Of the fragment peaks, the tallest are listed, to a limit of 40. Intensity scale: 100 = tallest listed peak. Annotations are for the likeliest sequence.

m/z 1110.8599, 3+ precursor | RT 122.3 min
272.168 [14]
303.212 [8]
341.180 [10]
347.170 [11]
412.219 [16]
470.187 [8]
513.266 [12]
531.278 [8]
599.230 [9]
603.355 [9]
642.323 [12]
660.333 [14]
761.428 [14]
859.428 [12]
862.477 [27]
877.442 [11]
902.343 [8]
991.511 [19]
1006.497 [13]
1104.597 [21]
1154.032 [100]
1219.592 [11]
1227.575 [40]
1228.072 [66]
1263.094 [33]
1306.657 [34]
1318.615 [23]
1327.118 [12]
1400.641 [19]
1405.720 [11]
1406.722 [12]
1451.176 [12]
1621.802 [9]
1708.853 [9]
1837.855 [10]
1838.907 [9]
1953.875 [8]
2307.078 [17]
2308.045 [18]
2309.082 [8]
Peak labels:
303.212,y2+
603.355,y5+
761.428,y7+
862.477,y8+
991.511,y9+
1104.597,y10+
1306.657,y12+
1405.720,y13+
1621.802,y15+
1708.853,y16+
1837.855,y17+
2307.078,y21+
1154.032,y21++
1227.575,y22++
1263.094,y23++
1327.118,y24++
1400.641,y25++
1451.176,y26++
531.278,b6+
877.442,b9+
1318.615,y24-NH3++
341.180,b4-H2O+
412.219,b5-H2O+
513.266,b6-H2O+
660.333,b7-H2O+
859.428,b9-H2O+
1006.497,b10-H2O+
347.170,FQA internal
470.187,PEQD internal
599.230,PEQDE internal
1228.072,y22++ iso1
1406.722,y13+ iso1
Candidate: GLTSATFQAFPEQDESSEVSDLETSASNVRK
Estimated confidence: secure
Modified residues: none | Theoretical neutral mass: 3329.5535 Da | Intensity explained: 88% | Bond coverage: 17 of 30 | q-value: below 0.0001

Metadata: The sample was obtained from Arabidopsis thaliana. Recorded for this sample: material: seedlings; time: 8 days growth, 6 h biotin labelling; medium: liquid medium; extract: streptavidin-purified biotinylated proteins, on-bead trypsin digest. Peptides were generated by digestion with trypsin. What were the spectra measured on? Q Exactive Plus.